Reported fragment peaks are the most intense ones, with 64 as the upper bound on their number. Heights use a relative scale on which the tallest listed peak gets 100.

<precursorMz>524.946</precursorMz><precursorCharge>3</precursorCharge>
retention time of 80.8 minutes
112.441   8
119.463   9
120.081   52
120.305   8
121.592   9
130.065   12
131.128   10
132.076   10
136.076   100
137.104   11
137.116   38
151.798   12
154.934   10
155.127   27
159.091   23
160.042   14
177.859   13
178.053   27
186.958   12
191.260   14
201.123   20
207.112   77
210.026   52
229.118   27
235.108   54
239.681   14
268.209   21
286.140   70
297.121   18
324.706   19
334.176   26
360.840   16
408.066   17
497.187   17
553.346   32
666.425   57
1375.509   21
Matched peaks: immonium Y = 136.076; y1-H2O = 137.116; y1 = 155.127; VE-CO internal = 201.123; a2 = 207.112; VE internal = 229.118; b2 = 235.108; y2 = 268.209; LGD internal = 286.140; b3 = 334.176; y5 = 553.346; y6 = 666.425
Peptide: AYVEANQMLGDLIK[+8.0142] - fairly confident
Molecular formula: C63[13C]6H113N15[15N]2O22S
Bond coverage: 6 of 13
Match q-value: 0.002
Protein: Pyruvate carboxylase, mitochondrial (PC, P11498)
Position in protein: 893-906
Neutral mass: 1571.816 Da
Order not fixed by the main ion series: A1-Y2, E4-M8, G10-L12

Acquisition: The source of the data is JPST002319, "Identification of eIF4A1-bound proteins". This one is from Homo sapiens. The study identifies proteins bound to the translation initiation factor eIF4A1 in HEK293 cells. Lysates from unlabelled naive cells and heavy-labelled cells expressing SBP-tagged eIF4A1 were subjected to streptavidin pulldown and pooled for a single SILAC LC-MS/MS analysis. Cleavage enzyme: trypsin. The peptides were measured on Q Exactive.